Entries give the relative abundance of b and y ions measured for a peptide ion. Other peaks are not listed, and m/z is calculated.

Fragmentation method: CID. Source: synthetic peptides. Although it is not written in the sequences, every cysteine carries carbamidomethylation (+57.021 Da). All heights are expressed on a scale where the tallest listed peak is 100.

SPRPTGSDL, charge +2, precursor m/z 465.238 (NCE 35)
399.691[100] (b8++)
798.374[47] (b8)
683.347[26] (b7)
589.283[20] (y6)
341.193[20] (b3)
247.129[17] (y2)
391.182[17] (y4)
539.294[10] (b5)
596.315[7] (b6)
421.722[5] (y8++)
342.177[4] (b7++)
745.384[4] (y7)
373.196[3] (y7++)
438.246[3] (b4)
185.092[2] (b2)
334.161[2] (y3)
132.102[1] (y1)
492.230[1] (y5)
298.661[1] (b6++)
842.437[1] (y8)
270.150[1] (b5++)

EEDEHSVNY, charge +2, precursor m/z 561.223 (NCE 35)
296.124[100] (y2)
470.686[66] (b8++)
826.321[65] (b7)
940.364[62] (b8)
182.081[60] (y1)
863.353[24] (y7)
259.092[7] (b2)
619.283[6] (y5)
640.221[5] (b5)
482.225[5] (y4)
432.180[4] (y7++)
748.326[4] (y6)
727.253[3] (b6)
503.162[2] (b4)
496.701[2] (y8++)
364.130[1] (b6++)
413.664[1] (b7++)
374.119[1] (b3)
374.667[1] (y6++)
992.396[1] (y8)
310.145[1] (y5++)

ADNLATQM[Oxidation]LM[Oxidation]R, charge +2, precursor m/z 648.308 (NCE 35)
811.380[100] (y6)
882.417[89] (y7)
710.332[37] (y5)
485.235[31] (b5)
582.274[30] (y4)
414.198[22] (b4)
555.276[19] (y9++)
1121.497[16] (b10)
301.114[15] (b3)
435.238[14] (y3)
322.154[13] (y2)
586.283[11] (b6)
995.501[8] (y8)
974.461[8] (b9)
714.342[7] (b7)
861.377[5] (b8)
498.254[3] (y8++)
612.789[3] (y10++)
441.712[2] (y7++)
406.194[1] (y6++)
1109.544[1] (y9)
187.071[1] (b2)

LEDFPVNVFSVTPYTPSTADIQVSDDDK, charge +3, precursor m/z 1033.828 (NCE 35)
914.462[100] (b8)
678.294[96] (y6)
1390.633[94] (y13)
695.820[86] (y13++)
1247.631[70] (b11)
1348.678[62] (b12)
926.926[61] (y17++)
579.226[55] (y5)
505.229[49] (b4)
919.437[42] (y8)
746.344[39] (y14++)
1093.510[39] (y20++)
1105.501[37] (y10)
806.353[37] (y7)
1061.530[36] (b9)
358.161[32] (b3)
876.402[30] (y16++)
701.350[30] (b6)
1709.842[30] (b15)
1019.976[27] (y19++)
1371.661[24] (y25++)
815.393[24] (b7)
1491.681[19] (y14)
1206.548[18] (y11)
1608.794[13] (b14)
1445.731[12] (b13)
1493.696[12] (y27++)
1249.600[12] (y23++)
460.222[11] (y8++)
1148.562[11] (b10)
492.194[11] (y4)
1654.744[10] (y15)
602.282[10] (b5)
1806.895[9] (b16)
1293.580[8] (y12)
603.778[8] (y11++)
553.254[6] (y10++)
1143.045[5] (y21++)
827.876[5] (y15++)
377.167[3] (y3)
647.294[2] (y12++)
1893.927[2] (b17)
517.735[2] (y9++)
1994.975[1] (b18)

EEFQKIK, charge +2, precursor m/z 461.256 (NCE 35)
663.419[100] (y5)
388.203[67] (b6++)
388.292[67] (y3)
775.398[64] (b6)
516.350[50] (y4)
332.213[48] (y5++)
260.197[30] (y2)
147.113[29] (y1)
259.092[29] (b2)
396.734[29] (y6++)
662.314[13] (b5)
406.161[9] (b3)
792.461[6] (y6)
534.219[6] (b4)
331.661[2] (b5++)

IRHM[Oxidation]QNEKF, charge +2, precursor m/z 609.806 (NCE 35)
527.267[100] (b8++)
925.431[56] (b7)
1053.526[55] (b8)
463.219[35] (b7++)
553.264[26] (y8++)
294.181[18] (y2)
812.361[16] (y6)
537.267[14] (y4)
682.345[8] (b5)
475.213[8] (y7++)
665.325[6] (y5)
270.192[6] (b2)
554.287[5] (b4)
407.251[3] (b3)
1105.521[3] (y8)
398.698[3] (b6++)
949.420[2] (y7)
796.388[2] (b6)
269.137[2] (y4++)
333.166[1] (y5++)

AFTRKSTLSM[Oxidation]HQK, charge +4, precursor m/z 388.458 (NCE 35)
444.907[100] (y11+++)
493.929[43] (y12+++)
468.907[8] (b12+++)
219.113[7] (b2)
412.230[6] (y3)
411.224[5] (y10+++)
474.234[5] (y8++)
426.220[4] (b11+++)
430.718[4] (y7++)
646.298[3] (y5)
604.357[3] (b5)
359.190[3] (y9+++)
638.827[3] (b11++)
346.198[3] (b6++)
275.171[3] (y2)
496.780[2] (b9++)
323.652[2] (y5++)
238.634[2] (b4++)
538.282[2] (y9++)
316.492[2] (y8+++)
476.262[1] (b4)
147.113[1] (y1)
302.512[1] (b8+++)
302.682[1] (b5++)
559.266[1] (y4)
287.481[1] (y7+++)
396.722[1] (b7++)
206.619[1] (y3++)
570.298[1] (b10++)
280.136[1] (y4++)
187.093[1] (y4+++)
331.522[1] (b9+++)
320.160[1] (b3)
759.382[1] (y6)
691.389[1] (b6)
616.332[1] (y10++)
253.799[1] (y6+++)
216.104[1] (y5+++)
947.461[1] (y8)
202.124[1] (b5+++)
860.429[1] (y7)
792.436[1] (b7)
231.134[1] (b6+++)
264.817[1] (b7+++)
138.082[1] (y3+++)
138.089[1] (y2++)
1075.556[1] (y9)

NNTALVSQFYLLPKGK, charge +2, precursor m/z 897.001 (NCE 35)
1180.672[100] (y10)
429.282[62] (y4)
1279.741[50] (y11)
1364.721[31] (b12)
1392.825[24] (y12)
542.366[21] (y5)
965.582[21] (y8)
818.513[18] (y7)
1251.637[17] (b11)
1463.862[15] (y13)
782.958[14] (y14++)
655.450[13] (y6)
1093.641[13] (y9)
514.262[8] (b5)
1138.553[7] (b10)
613.330[7] (b6)
839.980[6] (y15++)
975.489[5] (b9)
732.435[5] (y13++)
401.178[4] (b4)
1564.910[3] (y14)
828.421[3] (b8)
696.916[3] (y12++)
700.362[3] (b7)
332.229[2] (y3)
330.141[2] (b3)
640.374[1] (y11++)
795.438[1] (b14++)
1589.869[1] (b14)
1646.890[1] (b15)
590.840[1] (y10++)
483.295[1] (y8++)
1461.774[1] (b13)
547.324[1] (y9++)
1678.953[1] (y15)

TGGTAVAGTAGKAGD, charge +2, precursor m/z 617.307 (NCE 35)
747.363[100] (y9)
676.326[74] (y8)
447.220[35] (y5)
846.432[34] (y10)
487.251[33] (b6)
522.278[26] (b13++)
972.511[26] (b12)
518.257[24] (y6)
558.288[23] (b7)
550.788[20] (b14++)
917.469[17] (y11)
390.198[11] (y4)
1043.548[11] (b13)
787.394[11] (b10)
388.183[11] (b5)
459.238[8] (y11++)
262.103[8] (y3)
716.357[6] (b9)
844.416[5] (b11)
538.273[3] (y13++)
317.146[3] (b4)
191.066[2] (y2)
566.783[2] (y14++)
509.762[2] (y12++)
1018.516[1] (y12)
1075.538[1] (y13)
1100.569[1] (b14)
310.156[1] (y7++)
216.098[1] (b3)
1132.559[1] (y14)
374.185[1] (y9++)

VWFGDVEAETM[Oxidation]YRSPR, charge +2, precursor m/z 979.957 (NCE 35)
677.825[100] (y11++)
926.451[56] (y7)
833.383[24] (b7)
904.420[23] (b8)
735.338[19] (y12++)
628.290[16] (y10++)
1126.531[12] (y9)
605.272[10] (b5)
563.769[9] (y9++)
825.404[9] (y6)
892.901[8] (b15++)
1033.463[8] (b9)
359.204[6] (y3)
704.340[6] (b6)
844.375[6] (b14++)
490.245[5] (b4)
1687.742[5] (b14)
1600.710[4] (b13)
1134.510[4] (b10)
1255.574[4] (y10)
1281.546[3] (b11)
286.155[3] (b2)
1444.609[2] (b12)
1784.795[2] (b15)
515.305[2] (y4)
1526.690[2] (y13)
1055.494[1] (y8)
1469.669[1] (y12)
433.223[1] (b3)
1859.838[1] (y15)
1354.642[1] (y11)
528.251[1] (y8++)